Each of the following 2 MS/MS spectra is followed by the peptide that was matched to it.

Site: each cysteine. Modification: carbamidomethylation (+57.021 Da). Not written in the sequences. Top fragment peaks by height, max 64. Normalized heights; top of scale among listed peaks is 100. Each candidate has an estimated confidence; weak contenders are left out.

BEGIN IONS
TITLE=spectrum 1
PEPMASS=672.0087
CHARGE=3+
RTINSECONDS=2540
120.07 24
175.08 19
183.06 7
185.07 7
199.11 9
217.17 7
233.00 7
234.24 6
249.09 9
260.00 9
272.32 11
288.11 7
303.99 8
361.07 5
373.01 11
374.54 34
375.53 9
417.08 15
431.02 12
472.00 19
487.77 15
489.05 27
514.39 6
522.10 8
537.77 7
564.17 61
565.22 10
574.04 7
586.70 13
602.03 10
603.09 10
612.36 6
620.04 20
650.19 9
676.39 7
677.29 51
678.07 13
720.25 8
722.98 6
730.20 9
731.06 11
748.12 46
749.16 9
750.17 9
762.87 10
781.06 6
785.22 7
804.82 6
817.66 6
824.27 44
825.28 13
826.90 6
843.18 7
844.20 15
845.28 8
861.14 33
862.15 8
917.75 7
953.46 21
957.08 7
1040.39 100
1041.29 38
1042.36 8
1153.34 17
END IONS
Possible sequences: {"QNM(+15.99)VMQIISEFIFLER": "very strong, 99%"}
Share of listed intensity explained: 75%
Order taken from the database: Q1-V4
Peak assignments:
y1	175.08
y2	303.99
y3	417.08
y4	564.17
y5	677.29
y6	824.27
y7	953.46
y8	1040.39
y9	1153.34
b4	489.05
b5	620.04
b6	748.12
b6++	374.54
b7	861.14
b7++	431.02
b8++	487.77
b3-NH3	373.01
b4-NH3	472.00
b5-H2O	602.03
b6-H2O	730.20
b6-NH3	731.06
b7-H2O	843.18
b7-NH3	844.20
b9-H2O++	522.10
b10-H2O++	586.70
F immonium	120.07
y4 iso1	565.22
b6 iso1	749.16
y6 iso1	825.28
b7-NH3 iso1	845.28
b7 iso1	862.15
y8 iso1	1041.29

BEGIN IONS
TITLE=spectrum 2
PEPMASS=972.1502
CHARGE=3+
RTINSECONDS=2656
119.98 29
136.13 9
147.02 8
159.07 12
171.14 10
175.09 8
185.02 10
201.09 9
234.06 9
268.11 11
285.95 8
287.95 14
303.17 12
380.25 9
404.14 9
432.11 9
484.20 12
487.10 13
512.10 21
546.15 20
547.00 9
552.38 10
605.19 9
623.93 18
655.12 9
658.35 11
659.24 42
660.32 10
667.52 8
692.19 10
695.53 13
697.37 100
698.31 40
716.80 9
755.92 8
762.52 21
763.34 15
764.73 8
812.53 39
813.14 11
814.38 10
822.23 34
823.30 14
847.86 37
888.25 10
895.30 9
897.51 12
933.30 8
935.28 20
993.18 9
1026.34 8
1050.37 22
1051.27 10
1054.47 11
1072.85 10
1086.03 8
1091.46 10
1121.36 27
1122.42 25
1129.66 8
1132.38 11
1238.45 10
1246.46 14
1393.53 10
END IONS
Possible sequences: {"(-17.03)-QLPMVGPHFAANFMVAVADLYLNEQR": "very strong, 99%"}
Share of listed intensity explained: 53%
Order taken from the database: Q1-A11, M14-V15
Peak assignments:
y1	175.09
y2	303.17
y3	432.11
y4	546.15
y5	659.24
y6	822.23
y7	935.28
y8	1050.37
y9	1121.36
b11	1132.38
b12	1246.46
b12++	623.93
b13	1393.53
b13++	697.37
b15++	812.53
b16++	847.86
b18++	933.30
y2-NH3	285.95
b17++ or y24+++	897.51
F immonium	119.98
y4 iso1	547.00
y5 iso1	660.32
y6 iso1	823.30
y8 iso1	1051.27

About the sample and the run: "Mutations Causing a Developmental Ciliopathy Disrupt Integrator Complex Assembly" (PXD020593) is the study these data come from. Species listed for the study: Drosophila melanogaster and Homo sapiens. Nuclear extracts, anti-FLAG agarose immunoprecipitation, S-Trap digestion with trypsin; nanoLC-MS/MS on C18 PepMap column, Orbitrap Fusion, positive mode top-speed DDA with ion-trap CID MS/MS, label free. Digestion: trypsin. Data were collected on Orbitrap Fusion. Fragment m/z values are accurate only to about 0.5.